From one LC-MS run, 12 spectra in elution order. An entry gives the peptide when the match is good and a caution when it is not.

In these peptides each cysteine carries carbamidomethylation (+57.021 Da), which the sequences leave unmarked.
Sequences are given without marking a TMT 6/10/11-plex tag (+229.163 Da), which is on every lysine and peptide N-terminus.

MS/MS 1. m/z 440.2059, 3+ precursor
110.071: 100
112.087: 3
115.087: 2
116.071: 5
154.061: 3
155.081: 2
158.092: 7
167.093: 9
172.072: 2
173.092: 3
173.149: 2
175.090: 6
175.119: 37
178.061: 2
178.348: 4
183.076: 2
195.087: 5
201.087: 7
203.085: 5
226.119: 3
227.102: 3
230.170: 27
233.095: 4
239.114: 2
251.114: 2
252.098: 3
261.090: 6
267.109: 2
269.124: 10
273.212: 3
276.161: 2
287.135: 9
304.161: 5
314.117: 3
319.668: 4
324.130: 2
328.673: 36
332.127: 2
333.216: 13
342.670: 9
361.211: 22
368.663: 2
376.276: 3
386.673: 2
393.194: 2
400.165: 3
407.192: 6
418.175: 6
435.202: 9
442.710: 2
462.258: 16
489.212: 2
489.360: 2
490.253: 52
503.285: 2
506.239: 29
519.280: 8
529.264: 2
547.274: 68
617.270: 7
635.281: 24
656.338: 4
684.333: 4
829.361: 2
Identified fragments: {"175.119": "y1 +R", "304.161": "y2 +E", "435.202": "y3 +M", "506.239": "y4 +A", "635.281": "y5 +E", "386.673": "y6 2+ +H", "829.361": "y7 +G", "361.211": "b1 +M", "490.253": "b2 +E", "547.274": "b3 +G", "684.333": "b4 +H", "342.670": "b4 2+", "407.192": "b5 2+ +E", "442.710": "b6 2+ +A", "158.092": "y1-NH3", "287.135": "y2-NH3", "418.175": "y3-NH3", "489.212": "y4-NH3", "617.270": "y5-H2O", "529.264": "b3-H2O", "333.216": "a1", "462.258": "a2", "519.280": "a3", "656.338": "a4", "167.093": "GH-CO internal", "173.092": "EA-CO internal", "175.090": "AM-CO internal", "183.076": "EA-H2O internal", "195.087": "GH internal", "201.087": "EA internal", "203.085": "AM internal", "233.095": "ME-CO internal", "239.114": "HE-CO internal", "261.090": "ME internal", "267.109": "HE internal", "314.117": "EAM-H2O internal", "324.130": "EGH internal", "332.127": "EAM internal", "110.071": "imm(H)", "112.087": "imm(R-NH3)", "230.170": "intact tag"}
First choice: MEGHEAMER
Conf.: very strong
Modifications: only the fixed ones
Chemical formula: C50[13C]4H88N15[15N]O18S2
Bond coverage: 8 of 8
Measured neutral mass: 1317.596 Da
Order not fixed by the main ion series: none

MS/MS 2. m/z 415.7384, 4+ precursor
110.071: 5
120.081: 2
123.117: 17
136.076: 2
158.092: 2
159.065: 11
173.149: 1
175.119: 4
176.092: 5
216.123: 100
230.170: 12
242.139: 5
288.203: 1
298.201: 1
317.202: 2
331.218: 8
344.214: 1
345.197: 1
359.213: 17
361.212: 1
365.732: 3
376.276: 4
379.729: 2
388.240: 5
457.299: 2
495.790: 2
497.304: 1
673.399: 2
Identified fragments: {"376.276": "y1 +K", "379.729": "b4 2+", "497.304": "b2-NH3", "110.071": "imm(H)", "120.081": "imm(F)", "136.076": "imm(Y)", "230.170": "intact tag"}
First choice: QRPFPYEHK
Conf.: moderate
Measured neutral mass: 1658.924 Da

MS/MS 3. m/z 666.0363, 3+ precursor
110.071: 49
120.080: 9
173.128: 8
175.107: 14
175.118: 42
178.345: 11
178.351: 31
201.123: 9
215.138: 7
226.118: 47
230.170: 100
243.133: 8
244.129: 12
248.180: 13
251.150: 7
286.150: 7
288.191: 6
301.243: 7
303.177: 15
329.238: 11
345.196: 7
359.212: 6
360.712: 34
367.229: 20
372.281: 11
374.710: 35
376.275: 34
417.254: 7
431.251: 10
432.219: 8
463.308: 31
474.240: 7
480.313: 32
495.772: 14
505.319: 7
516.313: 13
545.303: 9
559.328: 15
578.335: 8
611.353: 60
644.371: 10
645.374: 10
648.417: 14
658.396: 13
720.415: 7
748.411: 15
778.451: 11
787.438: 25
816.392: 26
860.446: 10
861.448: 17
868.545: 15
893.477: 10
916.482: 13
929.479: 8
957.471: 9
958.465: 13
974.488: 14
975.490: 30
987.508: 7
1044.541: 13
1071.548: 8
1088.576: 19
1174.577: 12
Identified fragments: {"376.275": "y1 +K", "463.308": "y2 +S", "578.335": "y3 +D", "778.451": "y5 +IS", "893.477": "y6 +D", "367.229": "b1 +H", "480.313": "b2 +L", "611.353": "b3 +M", "748.411": "b4 +H", "374.710": "b4 2+", "431.251": "b5 2+ +L", "495.772": "b6 2+ +E", "720.415": "a4", "110.071": "imm(H)", "230.170": "intact tag"}
First choice: HLMHLELDISDSK
Conf.: very strong
Modifications: only the fixed ones
Chemical formula: C82[13C]8H148N20[15N]2O26S
Bond coverage: 11 of 12
Measured neutral mass: 1995.087 Da
Order not fixed by the main ion series: I9-S10
Apparently also in the isolation window: DELNDLIDR, 2+, precursor 666.35. Ions: y1 175.118, b2 474.240, y4 516.313, b5 816.392, b6 929.479, y8 987.508

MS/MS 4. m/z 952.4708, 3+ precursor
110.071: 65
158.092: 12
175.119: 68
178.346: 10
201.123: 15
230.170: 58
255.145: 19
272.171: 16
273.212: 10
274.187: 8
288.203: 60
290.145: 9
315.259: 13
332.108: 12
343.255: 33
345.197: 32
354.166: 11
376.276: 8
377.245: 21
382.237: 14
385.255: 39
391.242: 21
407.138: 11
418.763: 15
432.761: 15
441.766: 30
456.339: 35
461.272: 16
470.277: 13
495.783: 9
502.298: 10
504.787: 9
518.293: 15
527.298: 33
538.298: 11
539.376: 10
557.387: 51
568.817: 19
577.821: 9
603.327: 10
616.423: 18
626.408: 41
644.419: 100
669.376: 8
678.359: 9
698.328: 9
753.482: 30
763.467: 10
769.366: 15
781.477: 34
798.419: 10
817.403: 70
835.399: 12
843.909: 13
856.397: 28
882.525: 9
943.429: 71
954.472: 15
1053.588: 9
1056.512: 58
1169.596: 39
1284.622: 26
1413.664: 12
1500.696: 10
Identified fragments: {"175.119": "y1 +R", "274.187": "y2 +V", "538.298": "y4 +YT", "698.328": "y5 +C", "769.366": "y6 +A", "856.397": "y7 +S", "943.429": "y8 +S", "1056.512": "y9 +L", "1169.596": "y10 +I", "1284.622": "y11 +D", "1413.664": "y12 +E", "1500.696": "y13 +S", "343.255": "b1 +L", "456.339": "b2 +L", "557.387": "b3 +T", "644.419": "b4 +S", "781.477": "b5 +H", "391.242": "b5 2+", "882.525": "b6 +T", "441.766": "b6 2+", "470.277": "b7 2+ +G", "1053.588": "b8 +N", "527.298": "b8 2+", "577.821": "b9 2+ +T", "678.359": "b11 2+ +SN", "843.909": "b14 2+ +SED", "158.092": "y1-NH3", "539.376": "b3-H2O", "626.408": "b4-H2O", "763.467": "b5-H2O", "382.237": "b5-H2O 2+", "432.761": "b6-H2O 2+", "461.272": "b7-H2O 2+", "518.293": "b8-H2O 2+", "568.817": "b9-H2O 2+", "835.399": "b14-NH3 2+", "315.259": "a1", "616.423": "a4", "753.482": "a5", "201.123": "LS internal", "332.108": "SED internal", "110.071": "imm(H)", "230.170": "intact tag"}
First choice: LLTSHTGNTSNSEDILSSACYTVR
Conf.: very strong
Modifications: only the fixed ones
Chemical formula: C116[13C]4H196N33[15N]O44S
Bond coverage: 21 of 23
Measured neutral mass: 2854.391 Da
Order not fixed by the main ion series: S10-N11, Y21-T22

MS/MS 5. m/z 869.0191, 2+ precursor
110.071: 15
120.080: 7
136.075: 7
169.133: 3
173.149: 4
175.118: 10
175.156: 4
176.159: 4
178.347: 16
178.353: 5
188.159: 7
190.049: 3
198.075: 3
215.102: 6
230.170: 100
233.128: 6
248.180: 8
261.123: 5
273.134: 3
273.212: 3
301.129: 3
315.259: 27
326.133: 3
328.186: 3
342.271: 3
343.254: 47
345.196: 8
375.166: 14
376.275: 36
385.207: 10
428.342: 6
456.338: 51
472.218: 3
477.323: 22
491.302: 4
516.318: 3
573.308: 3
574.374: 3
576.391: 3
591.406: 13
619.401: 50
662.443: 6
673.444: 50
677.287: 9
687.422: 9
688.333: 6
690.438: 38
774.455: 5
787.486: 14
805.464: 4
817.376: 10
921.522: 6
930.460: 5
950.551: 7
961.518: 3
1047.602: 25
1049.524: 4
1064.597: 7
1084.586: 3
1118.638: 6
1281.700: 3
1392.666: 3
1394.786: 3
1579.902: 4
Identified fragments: {"376.275": "y1 +K", "477.323": "y2 +T", "576.391": "y3 +V", "673.444": "y4 +P", "1047.602": "y7 +PYN", "1118.638": "y8 +A", "1281.700": "y9 +Y", "1394.786": "y10 +L", "343.254": "b1 +I", "456.338": "b2 +L", "619.401": "b3 +Y", "690.438": "b4 +A", "787.486": "b5 +P", "950.551": "b6 +Y", "1064.597": "b7 +N", "315.259": "a1", "428.342": "a2", "591.406": "a3", "662.443": "a4", "233.128": "PY-CO internal", "261.123": "PY internal", "375.166": "PYN internal", "472.218": "PYNP internal", "136.075": "imm(Y)", "230.170": "intact tag"}
First choice: ILYAPYNPVTK
Conf.: very strong
Modifications: only the fixed ones
Chemical formula: C78[13C]8H135N15[15N]2O20
Bond coverage: 10 of 10
Measured neutral mass: 1736.024 Da
Order not fixed by the main ion series: none

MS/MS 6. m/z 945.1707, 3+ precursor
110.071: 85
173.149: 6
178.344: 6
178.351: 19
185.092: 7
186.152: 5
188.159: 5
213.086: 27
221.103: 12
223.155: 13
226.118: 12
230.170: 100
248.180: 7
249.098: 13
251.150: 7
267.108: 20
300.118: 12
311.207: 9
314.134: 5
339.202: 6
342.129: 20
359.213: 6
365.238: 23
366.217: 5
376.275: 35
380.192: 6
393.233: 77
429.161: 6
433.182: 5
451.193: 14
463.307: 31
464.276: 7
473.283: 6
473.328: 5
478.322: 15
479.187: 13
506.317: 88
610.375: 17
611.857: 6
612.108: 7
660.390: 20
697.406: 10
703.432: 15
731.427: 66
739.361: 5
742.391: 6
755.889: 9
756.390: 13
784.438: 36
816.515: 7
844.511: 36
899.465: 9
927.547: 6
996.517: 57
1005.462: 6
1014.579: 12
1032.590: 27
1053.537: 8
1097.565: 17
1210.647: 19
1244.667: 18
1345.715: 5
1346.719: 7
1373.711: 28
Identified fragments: {"376.275": "y1 +K", "463.307": "y2 +S", "610.375": "y3 +F", "697.406": "y4 +S", "784.438": "y5 +S", "899.465": "y6 +D", "996.517": "y7 +P", "1097.565": "y8 +T", "1210.647": "y9 +L", "393.233": "b1 +Y", "506.317": "b2 +L", "660.390": "b4 +PG", "731.427": "b5 +A", "844.511": "b6 +I", "1032.590": "b8 +TS", "1244.667": "b10 +PD", "1373.711": "b11 +E", "755.889": "b12 2+ +H", "223.155": "y2-H2O 2+", "927.547": "b7-H2O", "1014.579": "b8-H2O", "365.238": "a1", "478.322": "a2", "703.432": "a5", "816.515": "a6", "1345.715": "a11", "185.092": "SP internal", "213.086": "PD internal", "226.118": "PGA internal", "249.098": "EH-H2O internal", "251.150": "HI internal", "267.108": "EH internal", "300.118": "SPD internal", "314.134": "TPD internal", "339.202": "LPGA internal", "342.129": "PDE internal", "380.192": "EHI internal", "429.161": "SPDE internal", "479.187": "PDEH internal", "110.071": "imm(H)", "230.170": "intact tag", "756.390": "b12 2+ isotope", "1346.719": "a11 isotope"}
First choice: YLPGAITSPDEHILTPDSSFSK
Conf.: very strong
Modifications: only the fixed ones
Chemical formula: C123[13C]8H203N27[15N]2O40
Bond coverage: 18 of 21
Measured neutral mass: 2832.490 Da
Order not fixed by the main ion series: P3-G4, T7-S8, P9-D10

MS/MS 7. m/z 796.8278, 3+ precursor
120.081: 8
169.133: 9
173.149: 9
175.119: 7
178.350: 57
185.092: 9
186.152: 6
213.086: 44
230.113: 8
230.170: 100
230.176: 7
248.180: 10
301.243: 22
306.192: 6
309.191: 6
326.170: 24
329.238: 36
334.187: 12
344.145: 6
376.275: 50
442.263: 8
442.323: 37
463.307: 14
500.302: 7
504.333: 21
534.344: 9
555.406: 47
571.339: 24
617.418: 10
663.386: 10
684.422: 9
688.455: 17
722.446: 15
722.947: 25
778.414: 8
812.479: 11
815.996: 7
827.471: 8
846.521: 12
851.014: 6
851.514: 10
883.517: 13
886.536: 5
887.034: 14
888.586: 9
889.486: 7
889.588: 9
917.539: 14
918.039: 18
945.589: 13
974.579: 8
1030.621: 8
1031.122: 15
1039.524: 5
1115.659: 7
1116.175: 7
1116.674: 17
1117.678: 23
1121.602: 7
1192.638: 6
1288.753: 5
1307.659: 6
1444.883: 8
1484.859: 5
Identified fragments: {"376.275": "y1 +K", "504.333": "y2 +Q", "617.418": "y3 +L", "688.455": "y4 +A", "846.521": "y6 +SA", "945.589": "y7 +V", "917.539": "y15 2+", "1030.621": "y17 2+ +IL", "329.238": "b1 +V", "442.323": "b2 +I", "555.406": "b3 +L", "722.446": "b11 2+", "851.014": "b14 2+ +VSA", "886.536": "b15 2+ +A", "888.586": "b6-NH3", "301.243": "a1", "230.113": "SAA internal", "230.170": "intact tag", "722.947": "b11 2+ isotope", "851.514": "b14 2+ isotope", "889.588": "b6-NH3 isotope", "918.039": "y15 2+ isotope", "1031.122": "y17 2+ isotope"}
First choice: VILPPRPVLNDVSAALQK
Conf.: very strong
Modifications: only the fixed ones
Chemical formula: C104[13C]8H192N26[15N]2O28
Bond coverage: 9 of 17
Measured neutral mass: 2387.462 Da
Order not fixed by the main ion series: P4-D11, S13-A14

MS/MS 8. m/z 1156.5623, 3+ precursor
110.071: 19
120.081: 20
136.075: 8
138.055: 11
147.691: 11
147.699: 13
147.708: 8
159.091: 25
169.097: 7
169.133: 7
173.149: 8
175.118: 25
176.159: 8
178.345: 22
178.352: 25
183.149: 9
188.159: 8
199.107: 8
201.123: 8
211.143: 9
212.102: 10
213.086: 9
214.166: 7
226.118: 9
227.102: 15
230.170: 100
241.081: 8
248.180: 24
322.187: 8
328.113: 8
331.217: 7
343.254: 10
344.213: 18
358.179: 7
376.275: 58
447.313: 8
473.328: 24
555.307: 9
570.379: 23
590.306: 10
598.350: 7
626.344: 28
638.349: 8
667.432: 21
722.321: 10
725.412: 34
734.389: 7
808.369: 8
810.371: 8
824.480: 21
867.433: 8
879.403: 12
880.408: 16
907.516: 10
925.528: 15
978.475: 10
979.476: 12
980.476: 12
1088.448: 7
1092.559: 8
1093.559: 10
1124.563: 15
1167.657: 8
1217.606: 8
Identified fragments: {"175.118": "y1 +R", "344.213": "b1 +N", "555.307": "b3 +PN", "626.344": "b4 +A", "725.412": "b5 +V", "824.480": "b6 +V", "925.528": "b7 +T", "1167.657": "b9 +LE", "1217.606": "y12-CH4SO", "907.516": "b7-H2O", "598.350": "a4", "120.081": "imm(F)", "159.091": "imm(W)", "230.170": "intact tag"}
First choice: NPNAVVTLENWQFEEWGSQVTVVSSDM(+15.99)R
Conf.: strong
Modifications: oxidation on M27
Chemical formula: C149[13C]4H232N39[15N]O50S
Bond coverage: 8 of 27
Measured neutral mass: 3466.665 Da
Order not fixed by the main ion series: P2-N3, L8-E9, N10-M27

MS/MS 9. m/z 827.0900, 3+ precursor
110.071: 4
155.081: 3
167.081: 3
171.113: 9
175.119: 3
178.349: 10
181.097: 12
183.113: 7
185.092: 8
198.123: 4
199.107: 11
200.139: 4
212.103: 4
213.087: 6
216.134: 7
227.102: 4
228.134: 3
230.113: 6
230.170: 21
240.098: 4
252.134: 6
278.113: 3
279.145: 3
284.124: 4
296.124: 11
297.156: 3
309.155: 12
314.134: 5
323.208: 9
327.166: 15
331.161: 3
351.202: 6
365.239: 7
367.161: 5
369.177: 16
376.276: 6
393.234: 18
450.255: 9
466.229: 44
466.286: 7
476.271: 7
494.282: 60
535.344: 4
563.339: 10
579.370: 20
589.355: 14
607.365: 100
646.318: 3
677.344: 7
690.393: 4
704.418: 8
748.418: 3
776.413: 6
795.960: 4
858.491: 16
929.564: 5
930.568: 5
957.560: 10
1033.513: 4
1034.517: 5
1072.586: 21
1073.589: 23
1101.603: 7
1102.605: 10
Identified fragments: {"175.119": "y1 +R", "690.393": "y6", "1101.603": "y10", "677.344": "b4", "776.413": "b5 +V", "1033.513": "b8 +AEG", "450.255": "y8-H2O 2+", "748.418": "a5", "230.170": "intact tag", "1102.605": "y10 isotope"}
First choice: FENGVAEGMVDPSLNPISAFR
Conf.: strong
Modifications: only the fixed ones
Chemical formula: C107[13C]4H172N27[15N]O34S
Bond coverage: 6 of 20
Measured neutral mass: 2478.248 Da
Order not fixed by the main ion series: F1-G4, A6-G8, M9-D11, P12-N15, P16-F20

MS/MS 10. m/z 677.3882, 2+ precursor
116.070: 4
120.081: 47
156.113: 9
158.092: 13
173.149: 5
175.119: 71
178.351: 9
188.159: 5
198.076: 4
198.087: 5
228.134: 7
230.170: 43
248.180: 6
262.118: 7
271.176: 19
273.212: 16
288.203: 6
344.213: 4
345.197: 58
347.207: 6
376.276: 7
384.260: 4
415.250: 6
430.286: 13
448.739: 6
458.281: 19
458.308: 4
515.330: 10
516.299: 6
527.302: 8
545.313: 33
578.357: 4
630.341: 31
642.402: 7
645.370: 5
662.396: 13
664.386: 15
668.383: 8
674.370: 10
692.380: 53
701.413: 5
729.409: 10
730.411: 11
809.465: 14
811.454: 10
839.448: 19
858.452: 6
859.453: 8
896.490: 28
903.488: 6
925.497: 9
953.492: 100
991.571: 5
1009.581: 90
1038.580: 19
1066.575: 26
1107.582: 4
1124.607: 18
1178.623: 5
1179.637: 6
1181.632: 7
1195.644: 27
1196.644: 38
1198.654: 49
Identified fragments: {"175.119": "y1 +R", "288.203": "y2 +L", "458.308": "y4 +GL", "515.330": "y5 +G", "662.396": "y6 +F", "809.465": "y7 +F", "896.490": "y8 +S", "1009.581": "y9 +L", "345.197": "b1 +D", "458.281": "b2 +L", "545.313": "b3 +S", "692.380": "b4 +F", "839.448": "b5 +F", "953.492": "b7 +GG", "1066.575": "b8 +L", "158.092": "y1-NH3", "271.176": "y2-NH3", "384.260": "y3-NH3", "645.370": "y6-NH3", "991.571": "y9-H2O", "527.302": "b3-H2O", "674.370": "b4-H2O", "430.286": "a2", "664.386": "a4", "811.454": "a5", "925.497": "a7", "1038.580": "a8", "668.383": "p-H2O 2+", "228.134": "GGL internal", "262.118": "FGG internal", "120.081": "imm(F)", "230.170": "intact tag"}
First choice: DLSFFGGLLR
Conf.: very strong
Modifications: only the fixed ones
Chemical formula: C61[13C]4H101N14[15N]O16
Bond coverage: 9 of 9
Measured neutral mass: 1352.762 Da
Order not fixed by the main ion series: none

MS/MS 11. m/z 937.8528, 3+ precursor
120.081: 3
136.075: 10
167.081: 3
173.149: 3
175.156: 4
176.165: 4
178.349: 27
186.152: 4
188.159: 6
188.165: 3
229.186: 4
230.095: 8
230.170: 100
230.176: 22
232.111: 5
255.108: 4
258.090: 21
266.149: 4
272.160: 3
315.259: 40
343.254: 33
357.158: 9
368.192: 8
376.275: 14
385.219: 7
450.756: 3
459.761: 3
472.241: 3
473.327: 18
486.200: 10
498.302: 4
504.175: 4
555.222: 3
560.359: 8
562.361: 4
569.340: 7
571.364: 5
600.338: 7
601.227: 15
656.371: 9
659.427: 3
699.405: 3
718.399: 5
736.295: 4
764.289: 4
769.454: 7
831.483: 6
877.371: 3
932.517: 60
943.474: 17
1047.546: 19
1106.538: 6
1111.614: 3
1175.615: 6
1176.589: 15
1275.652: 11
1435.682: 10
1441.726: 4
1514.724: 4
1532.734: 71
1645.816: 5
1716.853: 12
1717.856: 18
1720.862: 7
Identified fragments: {"376.275": "y1 +K", "473.327": "y2 +P", "560.359": "y3 +S", "659.427": "y4 +V", "343.254": "b1 +L", "571.364": "b3 +ID", "718.399": "b4 +M(+15.99)", "831.483": "b5 +L", "1175.615": "b9", "1111.614": "b9-CH4SO", "315.259": "a1", "120.081": "imm(F)", "230.170": "intact tag"}
First choice: LIDM(+15.99)LSEAGLSVIETTSFVSPK
Conf.: strong
Modifications: oxidation on M4
Chemical formula: C120[13C]8H213N25[15N]2O40S
Bond coverage: 9 of 21
Measured neutral mass: 2810.537 Da
Order not fixed by the main ion series: I2-D3, S6-G9, L10-F18

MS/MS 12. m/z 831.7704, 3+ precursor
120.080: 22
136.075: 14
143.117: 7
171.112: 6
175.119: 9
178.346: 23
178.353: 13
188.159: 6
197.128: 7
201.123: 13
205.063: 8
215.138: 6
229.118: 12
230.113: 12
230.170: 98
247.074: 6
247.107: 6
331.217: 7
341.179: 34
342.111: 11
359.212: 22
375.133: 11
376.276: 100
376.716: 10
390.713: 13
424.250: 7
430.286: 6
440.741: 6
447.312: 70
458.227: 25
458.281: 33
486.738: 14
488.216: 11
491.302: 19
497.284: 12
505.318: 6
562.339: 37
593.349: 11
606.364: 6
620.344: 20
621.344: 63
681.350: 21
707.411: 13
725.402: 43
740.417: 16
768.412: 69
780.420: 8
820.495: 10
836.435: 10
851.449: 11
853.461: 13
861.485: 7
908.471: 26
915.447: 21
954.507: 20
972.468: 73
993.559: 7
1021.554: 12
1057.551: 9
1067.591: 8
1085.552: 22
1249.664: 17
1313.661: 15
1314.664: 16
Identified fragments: {"175.119": "y1 +R", "861.485": "y7", "424.250": "b2 +GH", "681.350": "b5 +AAD", "341.179": "b5 2+", "780.420": "b6 +V", "390.713": "b6 2+", "120.080": "imm(F)", "136.075": "imm(Y)", "230.170": "intact tag"}
First choice: GHAADVFEAYTQLLTEMVLR
Conf.: strong
Modifications: only the fixed ones
Chemical formula: C109[13C]4H178N27[15N]O33S
Bond coverage: 5 of 19
Measured neutral mass: 2492.289 Da
Order not fixed by the main ion series: G1-H2, A3-D5, F7-L13, L14-L19

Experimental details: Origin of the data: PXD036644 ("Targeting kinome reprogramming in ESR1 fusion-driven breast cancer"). The study covers Homo sapiens and Mus musculus. Cryo-pulverized tumors lysed in 8M urea, LysC/trypsin digested, TMT11 labelled, high-pH RP fractionated (96 to 25 fractions); Fe-NTA phosphopeptide enrichment; Easy-nLC 1200 with Orbitrap Fusion Lumos, HCD. Digestion enzyme: trypsin. Which fragmentation method? HCD.